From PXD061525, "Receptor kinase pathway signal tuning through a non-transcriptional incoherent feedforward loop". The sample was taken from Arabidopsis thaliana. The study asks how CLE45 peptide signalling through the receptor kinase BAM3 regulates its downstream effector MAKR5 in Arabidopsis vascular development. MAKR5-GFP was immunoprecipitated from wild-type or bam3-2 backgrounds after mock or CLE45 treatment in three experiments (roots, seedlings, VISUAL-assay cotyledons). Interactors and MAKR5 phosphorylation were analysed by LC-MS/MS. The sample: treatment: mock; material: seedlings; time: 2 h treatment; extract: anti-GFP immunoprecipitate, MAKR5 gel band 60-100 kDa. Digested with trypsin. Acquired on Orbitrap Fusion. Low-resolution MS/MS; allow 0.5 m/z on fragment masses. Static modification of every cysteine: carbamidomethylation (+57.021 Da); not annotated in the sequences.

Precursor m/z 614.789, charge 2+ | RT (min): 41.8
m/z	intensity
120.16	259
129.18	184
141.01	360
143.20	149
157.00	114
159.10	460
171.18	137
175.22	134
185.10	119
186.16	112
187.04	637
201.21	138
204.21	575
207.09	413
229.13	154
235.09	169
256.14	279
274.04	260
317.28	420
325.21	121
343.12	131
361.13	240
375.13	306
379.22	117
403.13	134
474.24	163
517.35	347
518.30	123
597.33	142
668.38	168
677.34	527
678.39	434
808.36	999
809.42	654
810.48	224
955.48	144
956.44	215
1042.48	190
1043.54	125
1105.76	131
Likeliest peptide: ADSFMCSLLGK
Estimated confidence: high
Molecular formula: C52H85N13O17S2
Calculated mass: 1227.5628 Da
Matched intensity: 57%
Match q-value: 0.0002
Order taken from the database: A1-D2, S7-L8, G10-K11
What each peak is:
120.16,immonium F
159.10,a2
187.04,b2
204.21,y2
256.14,b3-H2O
274.04,b3
317.28,y3
403.13,b4-H2O
517.35,y5
518.30,y5+i
677.34,y6
808.36,y7
809.42,y7+i
955.48,y8
1042.48,y9
1043.54,y9+i